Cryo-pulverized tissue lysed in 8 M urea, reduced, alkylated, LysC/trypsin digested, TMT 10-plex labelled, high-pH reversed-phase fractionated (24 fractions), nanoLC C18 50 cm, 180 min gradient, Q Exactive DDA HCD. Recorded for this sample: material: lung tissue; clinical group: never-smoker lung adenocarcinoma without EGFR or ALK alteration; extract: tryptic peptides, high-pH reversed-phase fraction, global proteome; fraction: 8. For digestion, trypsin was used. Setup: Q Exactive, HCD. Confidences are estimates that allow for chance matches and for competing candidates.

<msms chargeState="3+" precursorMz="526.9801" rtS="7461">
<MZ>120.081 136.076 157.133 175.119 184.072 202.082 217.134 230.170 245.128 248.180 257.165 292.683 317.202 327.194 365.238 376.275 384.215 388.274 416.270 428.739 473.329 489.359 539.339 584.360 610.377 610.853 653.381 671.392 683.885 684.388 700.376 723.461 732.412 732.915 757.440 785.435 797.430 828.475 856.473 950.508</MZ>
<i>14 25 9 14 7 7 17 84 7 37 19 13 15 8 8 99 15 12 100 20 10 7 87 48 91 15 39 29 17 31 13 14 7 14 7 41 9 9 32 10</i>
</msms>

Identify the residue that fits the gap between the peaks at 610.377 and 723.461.
The observed gap, 113.084, agrees with the residue mass of leucine or isoleucine (L/I), 113.084.

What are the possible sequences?
(+229.16)-SVPASNAIAYK(+229.16)
ID confidence: 0.99
Also possible: n/a

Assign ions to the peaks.
b2 416.270 | y1 376.275 | y3 610.377 | y2 539.339 | whole tag 230.170 | b4 584.360 | b6 785.435 | b5-H2O 653.381 | b7 856.473 | b5 671.392 | Y immonium 136.076 | b1 317.202 | y4 723.461 | a2 388.274 | a7 828.475 | int SN-H2O 184.072 | int SN 202.082 | a6 757.440

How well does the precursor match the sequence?
Expected m/z 526.9800; deviation +0.1 ppm.